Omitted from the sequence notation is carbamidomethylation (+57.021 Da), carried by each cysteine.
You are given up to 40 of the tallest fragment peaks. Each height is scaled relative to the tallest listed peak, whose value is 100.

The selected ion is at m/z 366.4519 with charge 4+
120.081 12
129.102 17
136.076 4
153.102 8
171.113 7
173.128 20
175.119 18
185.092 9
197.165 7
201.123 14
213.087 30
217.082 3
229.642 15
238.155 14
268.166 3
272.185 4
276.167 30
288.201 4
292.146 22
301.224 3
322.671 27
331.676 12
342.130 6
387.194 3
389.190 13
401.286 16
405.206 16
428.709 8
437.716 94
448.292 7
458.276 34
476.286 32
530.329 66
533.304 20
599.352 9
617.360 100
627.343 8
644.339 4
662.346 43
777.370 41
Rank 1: KIFSIPDEKETR, almost certain, 99%
Mods: none; Share of listed intensity explained: 66%; Bonds covered: 8 of 11; Observed mass: 1461.778 Da
Annotated peaks:
120.081  imm F
173.128  internal SI-CO
175.119  y1
185.092  internal PD-CO
201.123  internal SI
213.087  internal PD
229.642  b4-H2O^2
276.167  y2
292.146  y7^3
322.671  y5-H2O^2
331.676  y5^2
342.130  internal PDE
387.194  y3-H2O
389.190  y6^2
405.206  y3
428.709  y7-H2O^2
437.716  y7^2
448.292  a4
458.276  b4-H2O
476.286  b4
533.304  y4
644.339  y5-H2O
662.346  y5
777.370  y6

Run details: The sample is from Homo sapiens. Proteins were subjected to digestion with trypsin. Spectra were acquired by HCD fragmentation.